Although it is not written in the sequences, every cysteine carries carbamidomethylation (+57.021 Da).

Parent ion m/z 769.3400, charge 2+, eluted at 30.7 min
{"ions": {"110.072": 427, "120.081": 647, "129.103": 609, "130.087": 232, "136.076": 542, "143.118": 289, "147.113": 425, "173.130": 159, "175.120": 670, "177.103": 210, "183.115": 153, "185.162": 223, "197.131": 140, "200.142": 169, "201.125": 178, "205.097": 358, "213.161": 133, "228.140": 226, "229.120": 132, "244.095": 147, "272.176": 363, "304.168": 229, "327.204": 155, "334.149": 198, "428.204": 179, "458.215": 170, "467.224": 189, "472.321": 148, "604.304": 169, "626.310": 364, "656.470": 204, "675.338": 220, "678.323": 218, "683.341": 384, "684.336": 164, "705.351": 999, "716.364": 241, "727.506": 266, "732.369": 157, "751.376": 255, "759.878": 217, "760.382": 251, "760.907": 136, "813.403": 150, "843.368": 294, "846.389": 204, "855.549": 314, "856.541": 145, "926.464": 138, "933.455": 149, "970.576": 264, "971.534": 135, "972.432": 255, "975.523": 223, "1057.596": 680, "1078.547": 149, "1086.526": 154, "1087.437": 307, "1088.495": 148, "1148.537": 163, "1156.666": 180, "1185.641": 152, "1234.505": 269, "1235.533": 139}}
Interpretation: GFVFDECGPPCPR
How sure: very high
Modifications: only the fixed ones | Chemical formula: C67H96N18O20S2 | Theoretical neutral mass: 1536.6490 Da | Precursor error: +10.7 ppm | Matched intensity: 25% | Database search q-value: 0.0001 | Protein: Kielin/chordin-like protein (KCP, Q6ZWJ8) | Position in protein: 1488-1500 | Precursor neutral mass: 1536.665 Da | Order not shown by the fragments: G1-F2, D5-E6, P9-C11
Fragment annotation:
- 175.120: y1
- 120.081: imm. F
- 683.341: y6
- 626.310: y5
- 272.176: y2
- 205.097: b2
- 1087.437: y9
- 843.368: y7
- 1234.505: y10
- 304.168: b3
- 177.103: a2

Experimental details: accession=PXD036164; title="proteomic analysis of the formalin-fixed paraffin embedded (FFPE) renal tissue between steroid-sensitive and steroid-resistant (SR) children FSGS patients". This one is from Homo sapiens. The sample: material: kidney biopsy, formalin-fixed paraffin-embedded; clinical group: focal segmental glomerulosclerosis (children). Protein cleavage by trypsin. Tandem mass spectra were obtained on Q Exactive HF by means of HCD fragmentation.